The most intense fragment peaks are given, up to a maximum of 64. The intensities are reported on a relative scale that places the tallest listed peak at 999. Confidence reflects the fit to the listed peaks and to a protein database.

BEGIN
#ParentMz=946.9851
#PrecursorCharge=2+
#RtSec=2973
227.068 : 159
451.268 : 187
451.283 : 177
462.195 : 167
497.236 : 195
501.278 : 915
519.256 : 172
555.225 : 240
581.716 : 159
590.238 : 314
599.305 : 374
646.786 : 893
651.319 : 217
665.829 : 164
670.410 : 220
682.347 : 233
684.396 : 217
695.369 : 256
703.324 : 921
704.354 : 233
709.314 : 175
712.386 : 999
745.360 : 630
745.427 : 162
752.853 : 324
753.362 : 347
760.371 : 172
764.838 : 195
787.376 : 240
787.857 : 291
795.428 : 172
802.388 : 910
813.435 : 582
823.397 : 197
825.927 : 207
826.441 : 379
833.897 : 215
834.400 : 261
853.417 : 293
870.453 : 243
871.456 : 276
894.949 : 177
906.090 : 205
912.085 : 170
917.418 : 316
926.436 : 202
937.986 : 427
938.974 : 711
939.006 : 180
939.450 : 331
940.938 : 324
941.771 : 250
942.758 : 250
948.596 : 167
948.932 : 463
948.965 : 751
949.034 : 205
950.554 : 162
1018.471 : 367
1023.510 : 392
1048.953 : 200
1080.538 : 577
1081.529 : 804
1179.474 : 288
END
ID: LLEDQLTGPSSTEAYIR, leaning
Observed mass: 1891.956 Da
Interpreted peaks:
ion	m/z
y3	451.268
y9	1023.510
y10	1080.538
y15 2+	833.897
b5	599.305
b6	712.386
b7	813.435
b8	870.453
y14-H2O 2+	760.371
b6-NH3	695.369
b7-H2O	795.428
b8-NH3	853.417
a6	684.396
precursor-H2O 2+	937.986
y15 2+ iso1	834.400

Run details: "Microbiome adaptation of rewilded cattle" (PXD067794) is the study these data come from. Sample source (organism): Bos taurus. Conditions of this sample: material: feces; setting: rewilded free-ranging herd, forest and coastal foraging; extract: microbial cell protein, in-gel tryptic digest. Protease for the digest: trypsin. Data were collected on timsTOF Pro.